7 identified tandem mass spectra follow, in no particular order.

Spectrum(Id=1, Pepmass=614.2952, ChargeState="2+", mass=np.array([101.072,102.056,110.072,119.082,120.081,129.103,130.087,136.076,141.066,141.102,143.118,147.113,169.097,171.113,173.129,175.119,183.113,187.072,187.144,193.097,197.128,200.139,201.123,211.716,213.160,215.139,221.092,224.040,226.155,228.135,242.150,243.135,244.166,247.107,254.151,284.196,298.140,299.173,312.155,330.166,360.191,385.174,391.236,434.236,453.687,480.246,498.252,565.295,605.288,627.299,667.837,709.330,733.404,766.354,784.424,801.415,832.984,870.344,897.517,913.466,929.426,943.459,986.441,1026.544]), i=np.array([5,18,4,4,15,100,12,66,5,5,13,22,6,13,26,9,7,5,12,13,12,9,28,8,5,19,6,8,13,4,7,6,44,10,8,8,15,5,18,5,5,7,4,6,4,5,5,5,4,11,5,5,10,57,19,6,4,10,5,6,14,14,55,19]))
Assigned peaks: a2+ (101.07) | immonium F (120.08) | y1-H2O+ (129.10) | y1-NH3+ (130.09) | immonium Y (136.08) | y1+ (147.11) | y2-H2O+ (226.16) | internal-GIG (228.14) | b3+ (242.15) | y2+ (244.17) | b4+ (299.17) | y3+ (391.24) | precursor-H2O++ (605.29) | y6+ (709.33) | y7+ (766.35) | y8+ (929.43) | y9+ (986.44)
Likeliest peptide: AGIGYGGSC[+71.0371]FPK, probability 90%

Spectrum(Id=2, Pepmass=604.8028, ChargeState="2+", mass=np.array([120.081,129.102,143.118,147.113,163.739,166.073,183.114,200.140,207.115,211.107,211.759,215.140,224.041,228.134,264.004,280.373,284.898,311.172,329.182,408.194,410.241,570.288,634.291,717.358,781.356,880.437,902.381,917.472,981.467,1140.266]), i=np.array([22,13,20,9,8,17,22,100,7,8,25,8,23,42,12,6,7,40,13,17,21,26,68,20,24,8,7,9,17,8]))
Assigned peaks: immonium F (120.08) | y1-H2O+ (129.10) | y1+ (147.11) | a2+ (200.14) | b2-NH3+ (211.11) | internal-LT (215.14) | b2+ (228.13) | b3-H2O+ (311.17) | b3+ (329.18) | y3+ (408.19) | b4-H2O+ (410.24) | y5-CH4SO+ (570.29) | y5+ (634.29) | y6-CH4SO+ (717.36) | y6+ (781.36) | y7+ (880.44) | y8-CH4SO+ (917.47) | y8+ (981.47)
Likeliest peptide: NLTVFPENM(ox)K, probability 99%
Calculated monoisotopic mass: 1207.5907 Da
Mass error: +0.3 ppm
Intensity explained: 74%

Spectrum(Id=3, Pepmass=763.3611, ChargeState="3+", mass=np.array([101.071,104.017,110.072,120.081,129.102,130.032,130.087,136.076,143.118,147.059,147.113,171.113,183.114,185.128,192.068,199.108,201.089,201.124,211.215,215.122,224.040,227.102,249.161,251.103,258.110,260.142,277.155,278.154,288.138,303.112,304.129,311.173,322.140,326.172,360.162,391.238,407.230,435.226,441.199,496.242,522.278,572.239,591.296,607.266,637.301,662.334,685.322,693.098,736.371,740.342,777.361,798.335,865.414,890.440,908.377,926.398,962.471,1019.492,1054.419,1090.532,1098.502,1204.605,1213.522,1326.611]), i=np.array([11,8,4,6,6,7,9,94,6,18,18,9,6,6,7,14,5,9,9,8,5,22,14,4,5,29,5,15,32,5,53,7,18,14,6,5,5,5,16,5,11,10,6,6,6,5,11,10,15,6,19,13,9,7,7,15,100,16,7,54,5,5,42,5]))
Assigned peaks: immonium Q (101.07) | immonium H (110.07) | y1-H2O+ (129.10) | y1-NH3+ (130.09) | y1+ (147.11) | internal-AAD (258.11) | a2+ (260.14) | y2+ (278.15) | b2+ (288.14) | internal-DLP (326.17) | internal-DML (360.16) | y3+ (391.24) | internal-PEVD (441.20) | y4+ (522.28) | internal-PEVDM (572.24) | b11++ (607.27) | y5+ (637.30) | internal-PEVDML (685.32) | y6+ (736.37) | y7+ (865.41) | y8+ (962.47) | b10+ (1098.50) | b11+ (1213.52) | b12+ (1326.61)
Likeliest peptide: IC[+71.0371]QTSHQSAADLPEVDMLMK, probability 90%

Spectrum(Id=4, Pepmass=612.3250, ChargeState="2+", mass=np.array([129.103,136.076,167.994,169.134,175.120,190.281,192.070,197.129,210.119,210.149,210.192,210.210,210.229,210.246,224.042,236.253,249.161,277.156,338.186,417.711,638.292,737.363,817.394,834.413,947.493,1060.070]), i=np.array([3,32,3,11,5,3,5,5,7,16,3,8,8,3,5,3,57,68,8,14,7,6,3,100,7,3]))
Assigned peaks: immonium Y (136.08) | internal-PV-CO (169.13) | y1+ (175.12) | internal-PV (197.13) | a2+ (249.16) | b2+ (277.16) | y2+ (338.19) | y7++ (417.71) | y5+ (638.29) | y6+ (737.36) | y7-NH3+ (817.39) | y7+ (834.41) | y8+ (947.49)
Likeliest peptide: YLIPVNGEYR, probability 99%
Calculated monoisotopic mass: 1222.6346 Da
Mass error: +0.7 ppm
Intensity explained: 82%

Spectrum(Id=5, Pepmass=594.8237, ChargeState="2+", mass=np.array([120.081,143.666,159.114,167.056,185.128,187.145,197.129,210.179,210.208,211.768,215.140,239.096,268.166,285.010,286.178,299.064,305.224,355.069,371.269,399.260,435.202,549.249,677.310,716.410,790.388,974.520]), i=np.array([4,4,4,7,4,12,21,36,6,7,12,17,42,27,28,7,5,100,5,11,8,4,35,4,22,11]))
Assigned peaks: internal-AL (185.13) | a2+ (187.15) | b2-H2O+ (197.13) | b2+ (215.14) | b3-H2O+ (268.17) | b3+ (286.18) | a4+ (371.27) | b4+ (399.26) | y4+ (435.20) | y5+ (549.25) | y7+ (677.31) | y8+ (790.39) | y10+ (974.52)
Likeliest peptide: ITALIGANGC[+71.0371]GK, probability 90%

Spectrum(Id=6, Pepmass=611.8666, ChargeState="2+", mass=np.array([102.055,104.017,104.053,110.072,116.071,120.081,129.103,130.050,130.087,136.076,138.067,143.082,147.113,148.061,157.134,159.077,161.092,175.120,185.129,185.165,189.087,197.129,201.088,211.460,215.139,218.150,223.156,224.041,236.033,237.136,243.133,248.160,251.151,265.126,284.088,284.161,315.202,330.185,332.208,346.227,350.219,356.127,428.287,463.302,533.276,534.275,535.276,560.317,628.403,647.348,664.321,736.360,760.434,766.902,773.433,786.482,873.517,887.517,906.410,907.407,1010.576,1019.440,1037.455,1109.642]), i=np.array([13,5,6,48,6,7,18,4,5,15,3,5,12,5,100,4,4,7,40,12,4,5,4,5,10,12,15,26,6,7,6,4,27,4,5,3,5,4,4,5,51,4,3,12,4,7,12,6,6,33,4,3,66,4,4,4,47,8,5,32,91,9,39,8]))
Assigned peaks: immonium H (110.07) | y1+ (175.12) | a2+ (185.17) | internal-HL-CO (223.16) | internal-VH (237.14) | internal-HL (251.15) | b3+ (350.22) | b4+ (463.30) | y5+ (560.32) | y6+ (647.35) | y7+ (760.43) | y8+ (873.52) | y9+ (1010.58) | y10+ (1109.64)
Likeliest peptide: IVHLLSSGQLR, probability 99%
Calculated monoisotopic mass: 1221.7194 Da
Mass error: -0.6 ppm
Intensity explained: 46%

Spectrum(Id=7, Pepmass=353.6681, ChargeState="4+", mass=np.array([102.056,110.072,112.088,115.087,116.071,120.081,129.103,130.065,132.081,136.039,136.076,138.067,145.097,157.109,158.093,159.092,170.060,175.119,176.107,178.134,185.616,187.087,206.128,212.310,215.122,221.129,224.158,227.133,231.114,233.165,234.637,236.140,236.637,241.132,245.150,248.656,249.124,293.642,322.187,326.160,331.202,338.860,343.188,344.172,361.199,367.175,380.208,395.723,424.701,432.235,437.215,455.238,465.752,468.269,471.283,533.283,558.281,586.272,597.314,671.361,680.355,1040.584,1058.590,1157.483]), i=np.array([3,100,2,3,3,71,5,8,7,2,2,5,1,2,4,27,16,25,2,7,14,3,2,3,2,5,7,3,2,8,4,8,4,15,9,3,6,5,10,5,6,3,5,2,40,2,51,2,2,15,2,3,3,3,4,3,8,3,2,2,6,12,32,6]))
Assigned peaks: immonium E (102.06) | immonium H (110.07) | immonium R-NH3 (112.09) | immonium F (120.08) | immonium Y (136.08) | y1-H2O+ (157.11) | y1-NH3+ (158.09) | y1+ (175.12) | b4++ (293.64) | y2+ (322.19) | b5++ (367.18) | a4+ (558.28) | b4+ (586.27)
Likeliest peptide: HRYEFNNEFR, probability 90%
Calculated monoisotopic mass: 1410.6429 Da
Mass error: +0.3 ppm
Intensity explained: 38%

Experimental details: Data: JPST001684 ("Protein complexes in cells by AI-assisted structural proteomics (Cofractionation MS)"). Sample species: Bacillus subtilis subsp. subtilis str. 168. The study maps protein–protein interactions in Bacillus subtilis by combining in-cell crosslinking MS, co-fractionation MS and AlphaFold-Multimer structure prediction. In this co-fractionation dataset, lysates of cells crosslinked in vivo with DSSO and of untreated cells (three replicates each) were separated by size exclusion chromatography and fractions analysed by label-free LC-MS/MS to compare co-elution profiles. Peptides were generated by digestion with trypsin. Acquired on Q Exactive.